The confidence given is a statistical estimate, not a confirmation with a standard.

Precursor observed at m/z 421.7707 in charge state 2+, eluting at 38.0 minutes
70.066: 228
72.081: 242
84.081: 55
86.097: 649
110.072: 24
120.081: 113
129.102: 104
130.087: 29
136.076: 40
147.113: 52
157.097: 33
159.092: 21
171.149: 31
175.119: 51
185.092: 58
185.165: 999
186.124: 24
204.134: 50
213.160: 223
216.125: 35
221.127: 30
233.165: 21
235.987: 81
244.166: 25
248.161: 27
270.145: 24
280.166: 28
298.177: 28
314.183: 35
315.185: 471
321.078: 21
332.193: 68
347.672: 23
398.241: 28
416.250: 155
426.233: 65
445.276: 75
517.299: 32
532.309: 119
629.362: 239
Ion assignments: 147.11 y1 +K | 248.16 y2 +T | 416.25 y4 +PA | 517.30 y5 +T | 213.16 b2 +LV | 129.10 y1-H2O | 130.09 y1-NH3 | 398.24 y4-H2O | 185.17 a2 | 270.15 internal-TPA | 70.07 imm P | 72.08 imm V | 84.08 imm K-NH3 | 86.10 imm L/I
Proposed peptide: LVLTPATK
Confidence: 0.99
Mods: none
Molecular formula: C39H71N9O11
Bonds covered: 5 of 7
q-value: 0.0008
Taxon: Ectocarpus siliculosus
Observed mass: 841.527 Da
Stretches of unproven order: L1-V2, P5-A6
Apparently also in the isolation window: VIPSLQGK (2+), giving 204.13 y2 | 332.19 y3 | 445.28 y4 | 532.31 y5 | 629.36 y6

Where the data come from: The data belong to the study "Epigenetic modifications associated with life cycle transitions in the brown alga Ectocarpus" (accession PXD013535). Sample from Ectocarpus siliculosus. Recorded for this sample: strain: Ec32; material: histones from isolated nuclei; extract: acid-extracted histones, SDS-PAGE gel band, protease digest. The proteins underwent trypsin digestion. Fragmentation was carried out by HCD, with Q Exactive HF-X as the instrument.